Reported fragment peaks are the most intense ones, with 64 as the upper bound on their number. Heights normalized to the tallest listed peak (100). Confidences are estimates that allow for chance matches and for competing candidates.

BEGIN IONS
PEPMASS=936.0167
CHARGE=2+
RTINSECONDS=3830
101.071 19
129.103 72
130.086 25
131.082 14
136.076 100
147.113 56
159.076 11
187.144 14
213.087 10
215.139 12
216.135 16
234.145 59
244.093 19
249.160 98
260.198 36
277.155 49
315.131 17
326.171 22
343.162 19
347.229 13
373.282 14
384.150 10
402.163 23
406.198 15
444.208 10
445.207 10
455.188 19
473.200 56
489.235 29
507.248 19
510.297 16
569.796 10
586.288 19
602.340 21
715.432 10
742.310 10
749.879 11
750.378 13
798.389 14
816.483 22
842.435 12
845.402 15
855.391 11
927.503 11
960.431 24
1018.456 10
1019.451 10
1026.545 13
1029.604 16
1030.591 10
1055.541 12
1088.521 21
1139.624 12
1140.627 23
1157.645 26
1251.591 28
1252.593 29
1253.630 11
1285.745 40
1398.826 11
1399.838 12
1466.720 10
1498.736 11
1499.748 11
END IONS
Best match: SAQDAIKQNVTINDIIK
Confidence in the match: almost certain, 99%
PTMs: none | Precursor error: +1.5 ppm | Explained intensity: 50% | Backbone bonds with an ion: 12 of 16 | From protein: V-type ATP synthase alpha chain (atpA, Q184E7) | Protein's organism: Clostridioides difficile | Neutral mass: 1870.019 Da | Residues whose order the peaks leave open: S1-A2, Q3-D4, N9-V10, N13-D14
Fragment matches: 147.11 (y1); 260.20 (y2); 373.28 (y3); 602.34 (y5); 715.43 (y6); 816.48 (y7); 1029.60 (y9); 1157.65 (y10); 1285.75 (y11); 1398.83 (y12); 159.08 (b2); 402.16 (b4); 473.20 (b5); 586.29 (b6); 842.44 (b8); 1055.54 (b10); 1498.74 (b14); 749.88 (b14++); 129.10 (y1-H2O); 130.09 (y1-NH3); 1139.62 (y10-H2O); 1140.63 (y10-NH3); 384.15 (b4-H2O); 455.19 (b5-H2O); 569.80 (b11-H2O++); 131.08 (a2); 445.21 (a5); 927.50 (parent-NH3++); 315.13 (int. AQD); 343.16 (int. IND); 444.21 (int. TIND); 101.07 (imm Q); 750.38 (b14++ iso1); 1399.84 (y12 iso1); 1499.75 (b14 iso1)

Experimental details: Sample origin: Clostridioides difficile 630. Recorded for this sample: strain: 630; material: spores; extract: total spore proteins, urea 8 M. Digested with trypsin. Spectra from Q Exactive HF, fragmentation method HCD.